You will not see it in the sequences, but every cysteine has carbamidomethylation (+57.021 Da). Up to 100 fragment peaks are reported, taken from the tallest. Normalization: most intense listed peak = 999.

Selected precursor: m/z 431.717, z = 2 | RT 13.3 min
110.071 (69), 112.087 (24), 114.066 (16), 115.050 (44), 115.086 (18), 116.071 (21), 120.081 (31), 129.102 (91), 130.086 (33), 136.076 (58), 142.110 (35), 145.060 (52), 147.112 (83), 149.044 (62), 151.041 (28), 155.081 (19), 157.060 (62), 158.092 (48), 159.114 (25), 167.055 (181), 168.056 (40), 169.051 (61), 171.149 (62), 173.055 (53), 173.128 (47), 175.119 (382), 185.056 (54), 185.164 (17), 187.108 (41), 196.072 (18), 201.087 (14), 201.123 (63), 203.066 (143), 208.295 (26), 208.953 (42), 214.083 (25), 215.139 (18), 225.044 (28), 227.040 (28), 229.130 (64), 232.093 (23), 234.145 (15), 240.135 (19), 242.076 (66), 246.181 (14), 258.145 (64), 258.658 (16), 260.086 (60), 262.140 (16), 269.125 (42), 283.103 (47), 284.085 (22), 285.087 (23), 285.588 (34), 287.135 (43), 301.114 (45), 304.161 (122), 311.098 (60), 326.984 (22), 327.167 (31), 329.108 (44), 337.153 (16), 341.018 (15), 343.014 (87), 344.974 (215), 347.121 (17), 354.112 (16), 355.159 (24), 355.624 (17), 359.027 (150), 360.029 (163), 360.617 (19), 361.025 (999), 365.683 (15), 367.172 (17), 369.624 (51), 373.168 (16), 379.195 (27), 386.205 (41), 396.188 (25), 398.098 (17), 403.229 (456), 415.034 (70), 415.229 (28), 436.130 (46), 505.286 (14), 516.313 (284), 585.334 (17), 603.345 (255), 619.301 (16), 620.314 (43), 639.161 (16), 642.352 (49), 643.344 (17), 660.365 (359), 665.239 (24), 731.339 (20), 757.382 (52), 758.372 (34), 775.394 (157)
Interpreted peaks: 175.119 -> y1; 304.161 -> y2; 403.229 -> y3; 516.313 -> y4; 258.658 -> y4^2; 603.345 -> y5; 660.365 -> y6; 775.394 -> y7; 203.066 -> b2; 260.086 -> b3; 347.121 -> b4; 158.092 -> y1-NH3; 287.135 -> y2-NH3; 386.205 -> y3-NH3; 585.334 -> y5-H2O; 642.352 -> y6-H2O; 643.344 -> y6-NH3; 757.382 -> y7-H2O; 758.372 -> y7-NH3; 379.195 -> y7-H2O^2; 185.056 -> b2-H2O; 242.076 -> b3-H2O; 329.108 -> b4-H2O; 232.093 -> a3; 240.135 -> int. GSI-H2O; 258.145 -> int. GSI; 373.168 -> int. N[+0.9840]GSI; 112.087 -> imm(R-NH3)
Best match: SN[+0.9840]GSIVER
Confidence: confident
Monoisotopic mass: 861.4192 Da
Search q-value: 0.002
Order not shown by the fragments: none

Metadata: Digest: trypsin. Tandem mass spectra were obtained on Q Exactive by means of HCD fragmentation.